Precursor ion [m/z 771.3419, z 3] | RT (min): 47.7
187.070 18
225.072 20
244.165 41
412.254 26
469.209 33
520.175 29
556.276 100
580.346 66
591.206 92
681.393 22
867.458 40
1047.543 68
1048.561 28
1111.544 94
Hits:
1. M[Oxidation]DDAAAPANGEAAPM[Oxidation]DATPAPAPK	90%
PTMs: oxidation on M1 and oxidation on M15; Theoretical neutral mass: 2311.0097 Da; Explained intensity: 88%; Bond coverage: 8 of 23; Species: Chlamydomonas reinhardtii; Neutral mass: 2311.004 Da; Stretches of unproven order: M1-A5, P7-A13, P14-M15, D16-A17, P19-A20, P21-A22, P23-K24
Peak assignments:
187.070 18 int. DA
225.072 20 unknown
244.165 41 y(2)
412.254 26 y(4)
469.209 33 unknown
520.175 29 b(5)
556.276 100 y(11) 2+
580.346 66 y(6)
591.206 92 b(6)
681.393 22 y(7)
867.458 40 y(9)
1047.543 68 y(11)-CH4SO
1048.561 28 unknown
1111.544 94 y(11)

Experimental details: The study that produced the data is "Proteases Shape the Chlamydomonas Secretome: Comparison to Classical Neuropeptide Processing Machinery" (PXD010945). The biological source of the sample is Chlamydomonas reinhardtii. The sample: material: soluble secretome of mating gametes; extract: SDS-PAGE gel slice, tryptic digest. For digestion, trypsin was used. Mass spectrometer used: Orbitrap Fusion.